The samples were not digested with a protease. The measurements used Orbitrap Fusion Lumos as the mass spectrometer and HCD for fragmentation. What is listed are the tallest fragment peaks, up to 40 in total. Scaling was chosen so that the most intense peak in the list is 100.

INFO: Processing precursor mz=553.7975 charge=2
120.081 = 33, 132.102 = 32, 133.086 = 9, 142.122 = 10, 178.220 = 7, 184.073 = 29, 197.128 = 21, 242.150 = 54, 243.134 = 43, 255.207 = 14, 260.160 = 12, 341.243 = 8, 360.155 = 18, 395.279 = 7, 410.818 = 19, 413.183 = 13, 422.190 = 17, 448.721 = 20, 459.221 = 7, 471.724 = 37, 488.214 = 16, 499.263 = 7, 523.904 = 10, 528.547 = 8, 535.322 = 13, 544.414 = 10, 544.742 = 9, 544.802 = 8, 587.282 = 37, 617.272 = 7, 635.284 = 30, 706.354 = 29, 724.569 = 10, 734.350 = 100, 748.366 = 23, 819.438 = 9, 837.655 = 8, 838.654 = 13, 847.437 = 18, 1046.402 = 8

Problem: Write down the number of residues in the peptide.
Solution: Peptide length = 9 residues.

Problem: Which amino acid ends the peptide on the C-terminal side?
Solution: L/I (leucine or isoleucine).

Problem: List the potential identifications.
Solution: VPFDQFIQL
Confidence in the match: 99%

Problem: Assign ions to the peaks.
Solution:
F immonium	120.081
y1	132.102
b2	197.128
y2-H2O	242.150
y2-NH3	243.134
y2	260.160
int PFD	360.155
b4	459.221
int PFDQ	488.214
b5	587.282
int PFDQF	635.284
a6	706.354
b6	734.350
int PFDQFI	748.366
a7	819.438
b7	847.437

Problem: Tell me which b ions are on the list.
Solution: b2, b4, b5, b6 and b7.